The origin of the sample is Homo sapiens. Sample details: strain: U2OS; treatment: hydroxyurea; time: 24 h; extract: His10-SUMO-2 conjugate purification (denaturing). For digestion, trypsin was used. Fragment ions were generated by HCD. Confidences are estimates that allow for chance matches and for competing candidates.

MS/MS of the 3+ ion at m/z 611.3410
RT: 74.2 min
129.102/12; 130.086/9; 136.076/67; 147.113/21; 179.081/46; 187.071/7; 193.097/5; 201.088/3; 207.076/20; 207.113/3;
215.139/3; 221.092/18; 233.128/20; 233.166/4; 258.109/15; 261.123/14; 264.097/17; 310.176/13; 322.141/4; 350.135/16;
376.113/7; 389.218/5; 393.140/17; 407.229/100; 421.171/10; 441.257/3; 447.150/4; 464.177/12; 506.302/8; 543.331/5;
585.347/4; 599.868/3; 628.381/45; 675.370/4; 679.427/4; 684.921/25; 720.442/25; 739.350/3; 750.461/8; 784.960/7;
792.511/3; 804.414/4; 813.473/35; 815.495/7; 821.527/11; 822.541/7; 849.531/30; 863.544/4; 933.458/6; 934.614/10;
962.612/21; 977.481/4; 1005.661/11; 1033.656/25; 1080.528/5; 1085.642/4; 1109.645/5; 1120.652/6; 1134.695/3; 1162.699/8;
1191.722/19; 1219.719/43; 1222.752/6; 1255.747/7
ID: (+43.01)-YGEALGLNRPVLVPYK
Estimated probability: 99%
Molecular formula: C85H134N22O23
Bond coverage: 12 of 15
Stretches of unproven order: N8-R9, P10-L12
Marked peaks:
129.102  y1-18
130.086  y1-17
136.076  imm(Y)
147.113  y1
179.081  a1
187.071  int. GE
201.088  int. EA
207.076  b1
233.128  int. PY-28
258.109  int. GEA
261.123  int. PY
264.097  b2
310.176  y2
389.218  y3-18
393.140  b3
407.229  y3
441.257  int. GLNR
464.177  b4
506.302  y4
543.331  y9^2
599.868  y10^2
628.381  y11^2
684.921  y12^2
720.442  y13^2
784.960  y14^2
813.473  y15^2
815.495  y7
1085.642  y9
1255.747  y11